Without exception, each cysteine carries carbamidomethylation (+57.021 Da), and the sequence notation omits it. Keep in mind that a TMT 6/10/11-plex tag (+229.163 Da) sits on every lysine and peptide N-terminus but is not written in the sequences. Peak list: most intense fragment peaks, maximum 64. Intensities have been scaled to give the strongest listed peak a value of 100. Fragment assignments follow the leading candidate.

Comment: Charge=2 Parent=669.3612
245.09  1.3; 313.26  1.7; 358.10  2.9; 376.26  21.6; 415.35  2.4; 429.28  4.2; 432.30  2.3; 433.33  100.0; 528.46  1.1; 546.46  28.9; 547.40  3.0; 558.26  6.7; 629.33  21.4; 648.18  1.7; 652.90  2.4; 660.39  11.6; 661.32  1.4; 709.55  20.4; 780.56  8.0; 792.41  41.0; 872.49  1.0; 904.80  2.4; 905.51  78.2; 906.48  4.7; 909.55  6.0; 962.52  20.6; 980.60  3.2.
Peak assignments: {"b2": 358.10, "b3": 415.35, "y5": 558.26, "y6": 629.33, "p-H2O 2+": 660.39, "b5": 709.55, "b6": 780.56, "b8-NH3 or y9-H2O": 962.52, "y9": 980.60}
Plausible peptides:
  GAGT(+79.97)LAAQALR (prob. 50%)
  something else (prob. 50%)
Precursor neutral mass: 1336.708 Da

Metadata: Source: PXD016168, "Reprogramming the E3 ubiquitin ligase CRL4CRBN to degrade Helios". Source species: Homo sapiens. Sample details: run type: fraction series; strain: Jurkat; material: cells; health: T-cell acute lymphoblastic leukemia cell line; time: 4 hours; tmt channels: vehicle (DMSO) x3, ALV1 1 µM, ALV2 1 µM; fraction: 13. Cleavage enzyme: trypsin. Measured on Orbitrap Fusion Lumos (CID). Fragment tolerance: 0.5 m/z.